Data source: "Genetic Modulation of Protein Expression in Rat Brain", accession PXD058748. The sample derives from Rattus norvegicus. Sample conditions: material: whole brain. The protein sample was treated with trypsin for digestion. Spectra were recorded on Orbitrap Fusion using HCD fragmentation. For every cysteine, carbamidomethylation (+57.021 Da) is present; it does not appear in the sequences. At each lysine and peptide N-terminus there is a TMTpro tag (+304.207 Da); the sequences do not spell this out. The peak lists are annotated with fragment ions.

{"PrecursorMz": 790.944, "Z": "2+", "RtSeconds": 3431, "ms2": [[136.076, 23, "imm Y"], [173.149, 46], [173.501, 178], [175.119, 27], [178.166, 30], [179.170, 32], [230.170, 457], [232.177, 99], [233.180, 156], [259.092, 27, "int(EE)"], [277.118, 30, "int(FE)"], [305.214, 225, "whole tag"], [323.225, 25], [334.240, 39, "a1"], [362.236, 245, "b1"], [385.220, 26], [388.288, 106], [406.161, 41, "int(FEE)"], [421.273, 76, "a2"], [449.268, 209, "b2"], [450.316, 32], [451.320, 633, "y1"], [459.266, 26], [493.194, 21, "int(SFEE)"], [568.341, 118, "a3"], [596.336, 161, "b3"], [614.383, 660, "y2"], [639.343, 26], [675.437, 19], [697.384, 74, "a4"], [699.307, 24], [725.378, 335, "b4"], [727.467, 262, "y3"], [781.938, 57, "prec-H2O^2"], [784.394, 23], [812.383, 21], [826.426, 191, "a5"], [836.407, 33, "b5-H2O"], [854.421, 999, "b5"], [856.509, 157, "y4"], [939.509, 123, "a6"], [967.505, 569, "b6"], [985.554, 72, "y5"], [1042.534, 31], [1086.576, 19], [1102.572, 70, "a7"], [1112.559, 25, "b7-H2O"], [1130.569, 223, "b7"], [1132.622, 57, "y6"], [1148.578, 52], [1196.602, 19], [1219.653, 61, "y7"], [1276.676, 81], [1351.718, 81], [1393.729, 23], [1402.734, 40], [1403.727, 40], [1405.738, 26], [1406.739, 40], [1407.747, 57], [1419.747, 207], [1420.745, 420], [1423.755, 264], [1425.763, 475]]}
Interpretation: GSFEEIYK
Chance of being right: 0.99
Chemical formula: C61[13C]14H115N11[15N]4O21; Theoretical neutral mass: 1579.8743 Da; Bond coverage: 7 of 7; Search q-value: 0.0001; Source protein: RCG40097 (Rras2, F7ESH4); Location: 99-106; Protein's organism: Rattus norvegicus; Neutral mass: 1579.873 Da